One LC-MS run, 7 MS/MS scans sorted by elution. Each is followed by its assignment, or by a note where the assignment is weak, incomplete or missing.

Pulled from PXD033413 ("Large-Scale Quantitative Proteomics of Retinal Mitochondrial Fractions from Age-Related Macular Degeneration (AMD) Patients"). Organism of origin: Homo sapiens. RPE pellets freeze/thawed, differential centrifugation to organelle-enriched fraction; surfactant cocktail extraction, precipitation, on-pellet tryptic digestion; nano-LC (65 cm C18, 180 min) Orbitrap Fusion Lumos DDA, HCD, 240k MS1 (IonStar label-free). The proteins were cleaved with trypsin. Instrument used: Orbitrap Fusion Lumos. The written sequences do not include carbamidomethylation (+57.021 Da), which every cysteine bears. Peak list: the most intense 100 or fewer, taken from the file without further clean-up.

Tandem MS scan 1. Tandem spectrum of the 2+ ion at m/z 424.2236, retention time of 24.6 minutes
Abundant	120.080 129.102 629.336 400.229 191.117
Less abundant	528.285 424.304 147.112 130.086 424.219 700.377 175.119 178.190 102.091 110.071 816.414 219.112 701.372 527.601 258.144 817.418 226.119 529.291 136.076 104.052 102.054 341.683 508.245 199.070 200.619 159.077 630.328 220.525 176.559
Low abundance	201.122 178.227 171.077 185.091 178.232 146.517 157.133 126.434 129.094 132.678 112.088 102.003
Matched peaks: y1 +R at 175.119, y4 +PGA at 400.229, y4++ at 200.619, y6 +GA at 528.285, y7 +T at 629.336, y8 +A at 700.377, b2 +FA at 219.112, y8-H2O++ at 341.683, a2 at 191.117, int(TG) at 159.077, int(GAP) at 226.119, Imm-R-NH3 at 112.088, Imm-F at 120.080, y6 isotope at 529.291
Peptide call: FATGAPGAR
Confidence: 0.99
Share of listed intensity explained: 45%
Bond coverage: 5 of 8

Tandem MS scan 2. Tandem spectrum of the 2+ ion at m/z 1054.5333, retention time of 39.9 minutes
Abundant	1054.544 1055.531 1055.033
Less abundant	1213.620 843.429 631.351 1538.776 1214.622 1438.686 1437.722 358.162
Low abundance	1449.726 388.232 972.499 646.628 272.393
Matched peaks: y3 +NVR at 388.232, y5 +KD at 631.351, y7 +PD at 843.429, y11 at 1213.620, y13 +SH at 1437.722, y14 +T at 1538.776, b3 +LDE at 358.162, precursor++ at 1054.544, y11 isotope at 1214.622
Peptide call: LDEVITSHGAIEPDKDNVR
Confidence: 0.90
Share of listed intensity explained: 57%
Bond coverage: 7 of 18

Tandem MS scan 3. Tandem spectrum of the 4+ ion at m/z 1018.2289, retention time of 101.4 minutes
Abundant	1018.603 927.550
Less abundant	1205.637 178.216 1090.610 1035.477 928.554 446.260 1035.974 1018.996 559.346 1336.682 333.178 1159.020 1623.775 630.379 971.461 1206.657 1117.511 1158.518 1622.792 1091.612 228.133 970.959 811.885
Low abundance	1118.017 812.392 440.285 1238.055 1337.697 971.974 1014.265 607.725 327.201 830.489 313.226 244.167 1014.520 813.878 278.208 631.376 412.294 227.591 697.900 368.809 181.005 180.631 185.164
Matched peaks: y3 +GEK at 333.178, y4 +L at 446.260, y5 +L at 559.346, y6 +A at 630.379, y8 +SL at 830.489, y9 +P at 927.550, y10 +Y at 1090.610, y11 +D at 1205.637, y12 +M at 1336.682, b3 +LGG at 228.133, b5 +LV at 440.285, b15++ at 813.878, b18++ +EAN at 970.959, b19++ +E at 1035.477, b21-H2O++ at 1158.518, b23-NH3++ at 1238.055, int(GGLV) at 327.201, y6 isotope at 631.376, y9 isotope at 928.554, b18++ isotope at 971.461, b19++ isotope at 1035.974, y10 isotope at 1091.612, b21-H2O++ isotope at 1159.020, y12 isotope at 1337.697
Peptide call: LGGLVQPHDGQCHLNEANEYTASNQMDYPSLALLGEK
Confidence: 0.90
Share of listed intensity explained: 57%
Bond coverage: 14 of 36

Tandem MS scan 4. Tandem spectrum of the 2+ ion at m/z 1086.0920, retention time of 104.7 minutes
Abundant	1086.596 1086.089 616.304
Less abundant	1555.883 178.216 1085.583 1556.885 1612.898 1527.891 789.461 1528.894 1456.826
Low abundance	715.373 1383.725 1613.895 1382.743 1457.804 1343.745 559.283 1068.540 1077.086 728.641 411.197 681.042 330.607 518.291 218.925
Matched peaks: y6 at 559.283, y7 +G at 616.304, y8 +V at 715.373, b7 at 789.461, b14 at 1456.826, b15 +V at 1555.883, b16 +G at 1612.898, a15 at 1527.891, precursor-H2O++ at 1077.086, precursor++ at 1086.089, precursor++ isotope at 1086.596, a15 isotope at 1528.894, b15 isotope at 1556.885, b16 isotope at 1613.895
Peptide call: GLTFTLRPGEVTALVGPNGSGK
Confidence: 0.60
Other possibilities: anything else [0.40]

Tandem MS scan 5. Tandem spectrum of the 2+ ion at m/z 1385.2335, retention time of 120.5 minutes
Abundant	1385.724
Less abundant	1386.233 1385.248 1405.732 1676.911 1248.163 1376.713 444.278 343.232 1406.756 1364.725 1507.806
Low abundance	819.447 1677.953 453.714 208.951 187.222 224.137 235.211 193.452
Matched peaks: y3 +PVK at 343.232, y4 +T at 444.278, y7 +FVE at 819.447, y15 at 1676.911, precursor-NH3++ at 1376.713
Peptide call: FKPSYVHSFGLTPNYIVFVETPVK
Confidence: 0.60
Other possibilities: anything else [0.40]

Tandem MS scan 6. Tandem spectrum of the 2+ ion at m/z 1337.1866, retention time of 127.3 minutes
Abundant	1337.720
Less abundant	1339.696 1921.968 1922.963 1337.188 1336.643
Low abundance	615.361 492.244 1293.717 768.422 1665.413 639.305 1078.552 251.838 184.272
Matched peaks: y5 at 615.361, y11 at 1339.696, y17 at 1921.968, b5 at 492.244, b6 +F at 639.305, b20++ at 1078.552, precursor++ at 1337.188, y17 isotope at 1922.963
Peptide call: SGAYLFLPDGNAKPYVYTTPPFVR
Confidence: 0.90
Share of listed intensity explained: 47%
Bond coverage: 6 of 23

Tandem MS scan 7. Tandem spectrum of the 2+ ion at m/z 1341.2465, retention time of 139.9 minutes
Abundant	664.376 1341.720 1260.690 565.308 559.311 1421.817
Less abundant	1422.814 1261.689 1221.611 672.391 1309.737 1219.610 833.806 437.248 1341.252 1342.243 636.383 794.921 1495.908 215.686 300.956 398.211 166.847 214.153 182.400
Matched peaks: y5 at 559.311, y6 +L at 672.391, y12 at 1260.690, b4 at 437.248, b6 +AG at 565.308, b7 +V at 664.376, b14 at 1421.817, a7 at 636.383, precursor++ at 1341.252, y12 isotope at 1261.689, b14 isotope at 1422.814
Peptide call: SLVHAGVPASYLLIPAASYVLPEVSK
Confidence: 0.60
Other possibilities: anything else [0.40]